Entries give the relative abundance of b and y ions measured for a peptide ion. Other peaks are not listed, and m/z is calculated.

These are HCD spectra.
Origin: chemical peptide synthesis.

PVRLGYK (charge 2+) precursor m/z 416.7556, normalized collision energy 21
147.113[53%] y1
197.128[9%] b2
310.176[7%] y2
343.703[9%] b6(2+)
353.230[11%] b3
367.198[7%] y3
368.229[3%] y6(2+)
466.314[5%] b4
480.282[8%] y4
523.335[17%] b5
636.383[29%] y5
686.398[100%] b6
735.451[20%] y6

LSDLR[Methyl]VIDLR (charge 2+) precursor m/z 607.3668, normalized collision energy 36
175.119[10%] y1
201.123[2%] b2
288.203[100%] y2
316.150[3%] b3
449.795[18%] y7(2+)
516.314[1%] y4
599.351[2%] b5
615.382[4%] y5
811.504[1%] b7
926.531[47%] b8

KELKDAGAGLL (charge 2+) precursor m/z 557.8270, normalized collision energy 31
132.102[31%] y1
245.186[21%] y2
258.145[5%] b2
302.207[3%] y3
371.229[18%] b3
371.708[3%] b7(2+)
407.227[4%] b8(2+)
430.266[2%] y5
435.738[20%] b9(2+)
492.280[30%] b10(2+)
499.324[10%] b4
614.351[10%] b5
685.388[11%] b6
742.409[13%] b7
744.425[9%] y8
813.446[25%] b8
857.509[17%] y9
870.468[100%] b9
983.552[43%] b10
986.552[16%] y10

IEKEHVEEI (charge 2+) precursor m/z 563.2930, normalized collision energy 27
132.102[22%] y1
243.134[90%] b2
261.145[13%] y2
319.169[2%] b5(2+)
368.703[4%] b6(2+)
390.187[9%] y3
433.224[28%] b7(2+)
442.230[15%] y7(2+)
489.255[8%] y4
497.746[100%] b8(2+)
500.271[4%] b4
506.751[34%] y8(2+)
626.314[9%] y5
637.330[19%] b5
736.399[28%] b6
755.357[9%] y6
865.441[48%] b7
883.452[68%] y7
994.484[30%] b8
1012.495[48%] y8

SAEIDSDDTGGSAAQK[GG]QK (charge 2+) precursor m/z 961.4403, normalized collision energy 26
147.113[9%] y1
159.076[19%] b2
275.171[19%] y2
288.119[100%] b3
401.203[32%] b4
516.230[28%] b5
517.309[33%] y3
603.262[13%] b6
645.368[32%] y4
703.829[17%] y13(2+)
716.405[45%] y5
718.289[20%] b7
761.342[26%] y14(2+)
787.442[28%] y6
817.884[66%] y15(2+)
833.316[22%] b8
874.474[20%] y7
882.406[47%] y16(2+)
888.388[6%] b17(2+)
931.496[35%] y8
934.364[18%] b9
988.517[84%] y9
991.385[8%] b10
1048.406[6%] b11
1089.565[57%] y10
1135.439[8%] b12
1204.592[50%] y11
1206.476[7%] b13
1277.513[9%] b14
1319.619[33%] y12
1405.571[10%] b15
1406.651[60%] y13
1521.678[75%] y14
1647.709[15%] b16

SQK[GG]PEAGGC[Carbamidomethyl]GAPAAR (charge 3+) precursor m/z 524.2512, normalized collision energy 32
175.119[6%] y1
207.627[18%] y4(2+)
216.098[20%] b2
243.145[3%] y5(2+)
246.156[2%] y2
317.193[6%] y3
342.669[2%] b5(2+)
351.671[8%] y7(2+)
380.182[1%] y8(2+)
406.698[1%] b7(2+)
414.246[100%] y4
435.209[2%] b8(2+)
444.211[1%] y10(2+)
458.236[35%] b3
485.283[12%] y5
542.305[74%] y6
543.735[2%] b10(2+)
557.259[33%] y12(2+)
678.328[34%] y13(2+)
684.331[3%] b5
702.335[17%] y7
755.368[5%] b6
759.357[11%] y8
812.390[3%] b7
816.378[19%] y9
869.411[5%] b8
887.415[18%] y10
1016.458[7%] y11
1086.463[2%] b10
1113.511[6%] y12
1157.500[1%] b11

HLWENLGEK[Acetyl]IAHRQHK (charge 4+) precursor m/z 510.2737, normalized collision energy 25
147.113[3%] y1
251.150[4%] b2
340.661[4%] b5(2+)
397.203[1%] b6(2+)
415.899[9%] y10(3+)
437.230[4%] b3
445.259[4%] y7(2+)
453.593[7%] y11(3+)
530.312[13%] y8(2+)
566.272[8%] b4
594.833[19%] y9(2+)
623.344[100%] y10(2+)
679.886[11%] y11(2+)
680.315[34%] b5
736.908[4%] y12(2+)
793.399[3%] b6

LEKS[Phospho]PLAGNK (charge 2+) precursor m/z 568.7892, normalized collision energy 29
147.113[17%] y1
243.134[34%] b2
261.156[9%] y2
318.177[29%] y3
371.229[16%] b3
389.214[34%] y4
447.726[100%] y8(2+)
502.298[10%] y5
512.247[19%] y9(2+)
538.227[7%] b4
599.351[93%] y6
748.364[14%] b6
766.349[26%] y7
819.401[5%] b7
894.444[39%] y8
990.466[5%] b9
1023.487[7%] y9

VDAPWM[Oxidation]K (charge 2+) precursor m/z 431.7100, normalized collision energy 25
147.113[12%] y1
215.103[100%] b2
286.140[20%] b3
289.144[21%] y4(2+)
294.148[15%] y2
324.662[22%] y5(2+)
480.228[15%] y3
577.280[84%] y4
648.317[83%] y5
763.344[65%] y6

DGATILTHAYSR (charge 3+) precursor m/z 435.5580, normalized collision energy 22
173.056[33%] b2
244.093[17%] b3
317.159[7%] y5(2+)
345.140[5%] b4
367.683[13%] y6(2+)
424.225[56%] y7(2+)
425.214[6%] y3
480.767[47%] y8(2+)
496.251[8%] y4
531.291[100%] y9(2+)
566.809[34%] y10(2+)
595.320[52%] y11(2+)
633.310[6%] y5
734.358[8%] y6
847.442[6%] y7

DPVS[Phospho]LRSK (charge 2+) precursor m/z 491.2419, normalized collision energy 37
147.113[100%] y1
213.087[93%] b2
234.145[29%] y2
312.155[12%] b3
390.246[31%] y3
503.330[60%] y4
670.328[46%] y5

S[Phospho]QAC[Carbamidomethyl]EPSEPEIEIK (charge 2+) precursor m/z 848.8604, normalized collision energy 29
147.113[5%] y1
260.197[8%] y2
296.064[18%] b2
367.101[23%] b3
389.239[9%] y3
502.324[6%] y4
521.277[5%] y9(2+)
527.132[4%] b4
656.175[3%] b5
665.813[4%] y11(2+)
728.419[39%] y6
857.461[4%] y7
944.494[5%] y8
969.302[1%] b8
1041.546[100%] y9
1170.589[20%] y10
1330.620[33%] y11
1401.657[7%] y12

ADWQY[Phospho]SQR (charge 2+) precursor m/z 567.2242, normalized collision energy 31
175.119[13%] y1
187.071[8%] b2
303.178[6%] y2
373.151[6%] b3
381.153[5%] y5(2+)
390.210[25%] y3
474.192[30%] y6(2+)
501.209[2%] b4
531.706[1%] y7(2+)
633.239[100%] y4
761.298[55%] y5
947.377[21%] y6
1062.404[3%] y7